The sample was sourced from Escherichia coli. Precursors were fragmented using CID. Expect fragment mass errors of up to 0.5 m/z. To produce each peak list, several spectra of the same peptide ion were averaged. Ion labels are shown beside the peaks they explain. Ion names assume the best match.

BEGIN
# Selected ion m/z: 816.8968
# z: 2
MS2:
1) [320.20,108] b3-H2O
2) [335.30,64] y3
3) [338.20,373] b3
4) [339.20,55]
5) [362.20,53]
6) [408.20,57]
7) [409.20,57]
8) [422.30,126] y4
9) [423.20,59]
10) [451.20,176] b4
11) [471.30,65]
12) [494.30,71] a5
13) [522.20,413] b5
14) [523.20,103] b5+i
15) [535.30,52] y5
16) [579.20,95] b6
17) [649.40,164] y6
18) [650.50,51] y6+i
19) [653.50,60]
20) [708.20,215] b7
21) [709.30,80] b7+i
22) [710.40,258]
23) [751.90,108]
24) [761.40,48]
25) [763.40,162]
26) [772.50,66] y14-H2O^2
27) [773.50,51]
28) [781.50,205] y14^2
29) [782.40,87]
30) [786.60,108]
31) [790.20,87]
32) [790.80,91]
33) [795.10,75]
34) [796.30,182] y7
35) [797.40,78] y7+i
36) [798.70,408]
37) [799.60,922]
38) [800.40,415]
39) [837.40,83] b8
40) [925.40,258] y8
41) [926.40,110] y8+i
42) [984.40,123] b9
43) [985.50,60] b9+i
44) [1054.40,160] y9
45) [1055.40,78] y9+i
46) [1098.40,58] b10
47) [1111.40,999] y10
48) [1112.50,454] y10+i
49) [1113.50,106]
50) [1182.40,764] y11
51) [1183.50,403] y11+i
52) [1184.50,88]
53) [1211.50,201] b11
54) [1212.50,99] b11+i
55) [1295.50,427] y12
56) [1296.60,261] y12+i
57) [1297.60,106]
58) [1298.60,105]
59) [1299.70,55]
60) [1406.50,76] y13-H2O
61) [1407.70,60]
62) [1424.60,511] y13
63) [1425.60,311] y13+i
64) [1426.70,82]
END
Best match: AHEIAGEEFNLSSTK (confidence 99%)
Chemical formula: C70H109N19O26; Theoretical neutral mass: 1631.7791 Da; Bond coverage: 12 of 14; Protein's organism: Escherichia coli; Stretches of unproven order: S13-K15